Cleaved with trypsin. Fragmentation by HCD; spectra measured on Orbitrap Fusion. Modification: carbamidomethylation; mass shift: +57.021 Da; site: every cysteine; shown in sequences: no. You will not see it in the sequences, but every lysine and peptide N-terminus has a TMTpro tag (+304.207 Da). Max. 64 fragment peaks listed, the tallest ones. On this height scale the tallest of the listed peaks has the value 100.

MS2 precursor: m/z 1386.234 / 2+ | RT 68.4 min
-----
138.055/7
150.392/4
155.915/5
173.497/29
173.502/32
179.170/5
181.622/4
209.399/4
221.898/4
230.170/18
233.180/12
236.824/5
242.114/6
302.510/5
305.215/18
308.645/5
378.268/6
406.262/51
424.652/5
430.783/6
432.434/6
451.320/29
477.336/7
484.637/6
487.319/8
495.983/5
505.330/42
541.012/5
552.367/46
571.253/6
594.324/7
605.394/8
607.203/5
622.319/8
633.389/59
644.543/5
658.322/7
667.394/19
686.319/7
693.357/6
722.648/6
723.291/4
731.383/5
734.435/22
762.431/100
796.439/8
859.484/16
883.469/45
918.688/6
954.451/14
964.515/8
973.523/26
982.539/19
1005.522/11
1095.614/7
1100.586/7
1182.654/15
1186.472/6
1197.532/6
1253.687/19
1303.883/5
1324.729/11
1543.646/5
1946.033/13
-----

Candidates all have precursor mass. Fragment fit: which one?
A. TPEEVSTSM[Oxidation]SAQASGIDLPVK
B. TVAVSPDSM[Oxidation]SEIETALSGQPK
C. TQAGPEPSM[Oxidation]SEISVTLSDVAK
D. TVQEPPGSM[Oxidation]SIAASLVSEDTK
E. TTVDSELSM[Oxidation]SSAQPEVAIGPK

The answer is D. For the b and y ions, the match counts are 2 for A, 4 for B, 2 for C, 17 for D and 4 for E.

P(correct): 99%
Interpreted peaks: 242.114 (internal PGS) | 305.215 (intact tag) | 378.268 (a1) | 406.262 (b1) | 451.320 (y1) | 477.336 (a2) | 487.319 (b2-H2O) | 505.330 (b2) | 552.367 (y2) | 605.394 (a3) | 633.389 (b3) | 667.394 (y3) | 734.435 (a4) | 762.431 (b4) | 796.439 (y4) | 859.484 (b5) | 883.469 (y5) | 973.523 (y17-CH4SO++) | 982.539 (y6) | 1005.522 (y17++) | 1095.614 (y7) | 1100.586 (b8) | 1182.654 (y8) | 1253.687 (y9) | 1324.729 (y10) | 1946.033 (y17-CH4SO)